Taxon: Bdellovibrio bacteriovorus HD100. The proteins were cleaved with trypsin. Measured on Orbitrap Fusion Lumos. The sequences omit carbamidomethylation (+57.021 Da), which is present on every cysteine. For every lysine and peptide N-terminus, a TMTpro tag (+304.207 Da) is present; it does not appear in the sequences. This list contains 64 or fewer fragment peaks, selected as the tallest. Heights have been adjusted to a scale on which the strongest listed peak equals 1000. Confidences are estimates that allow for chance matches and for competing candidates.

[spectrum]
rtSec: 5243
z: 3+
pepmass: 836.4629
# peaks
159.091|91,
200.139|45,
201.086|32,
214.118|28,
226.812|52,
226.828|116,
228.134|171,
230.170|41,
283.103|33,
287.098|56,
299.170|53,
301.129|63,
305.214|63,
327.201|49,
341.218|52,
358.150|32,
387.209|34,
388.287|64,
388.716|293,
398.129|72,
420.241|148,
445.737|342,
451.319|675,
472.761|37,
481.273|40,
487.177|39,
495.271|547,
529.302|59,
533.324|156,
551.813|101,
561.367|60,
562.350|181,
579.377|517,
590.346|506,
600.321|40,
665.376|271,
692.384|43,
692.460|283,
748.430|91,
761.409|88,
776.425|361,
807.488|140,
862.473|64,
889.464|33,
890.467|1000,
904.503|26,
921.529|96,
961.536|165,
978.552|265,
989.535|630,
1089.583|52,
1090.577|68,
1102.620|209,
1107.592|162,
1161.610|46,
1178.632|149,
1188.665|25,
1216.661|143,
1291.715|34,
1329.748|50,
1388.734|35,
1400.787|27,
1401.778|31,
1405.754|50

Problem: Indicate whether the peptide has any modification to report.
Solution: None.

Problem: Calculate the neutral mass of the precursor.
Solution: Evaluating 3 × (m/z − 1.00728) gives 2506.367 Da.

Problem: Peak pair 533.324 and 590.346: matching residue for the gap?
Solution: The distance between the peaks is 57.022, which fits the residue mass of glycine (G), 57.021.

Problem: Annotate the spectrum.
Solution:
- imm W, 159.091
- int IN-CO, 200.139
- int AE, 201.086
- int NV, 214.118
- int IN, 228.134
- int GND, 287.098
- int NLA, 299.170
- int WN, 301.129
- cleaved tag, 305.214
- int NVI, 327.201
- int INL, 341.218
- int GWN, 358.150
- b1, 420.241
- y1, 451.319
- b2, 533.324
- y2-H2O, 561.367
- a3, 562.350
- y2, 579.377
- b3, 590.346
- y3, 692.460
- a4, 748.430
- b4, 776.425
- y4, 807.488
- a5, 862.473
- b5, 890.467
- y5-NH3, 904.503
- y5, 921.529
- a6, 961.536
- y6, 978.552
- b6, 989.535
- y7-H2O, 1089.583
- y7-NH3, 1090.577
- b7, 1102.620
- y7, 1107.592
- y8-NH3, 1161.610
- y8, 1178.632
- a8, 1188.665
- b8, 1216.661
- y9, 1291.715
- b9, 1329.748
- y10-NH3, 1388.734
- b10, 1400.787
- y10, 1405.754

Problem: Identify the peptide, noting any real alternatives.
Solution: DLGWNVINLAEGNDLQK
Estimated confidence: 0.99
Alternatives: none

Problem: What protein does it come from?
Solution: Transketolase-like pyrimidine-binding domain-containing protein (Bd3475, Q6MHR5), residues 240 to 256.

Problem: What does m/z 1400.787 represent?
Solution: The signal at m/z 1400.787 corresponds to b10, namely the first 10 residues (DLGWNVINLA), charge 1+.

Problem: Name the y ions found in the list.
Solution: y1, y2, y3, y4, y5, y6, y7, y8, y9 and y10.

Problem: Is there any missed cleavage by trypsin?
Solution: Zero.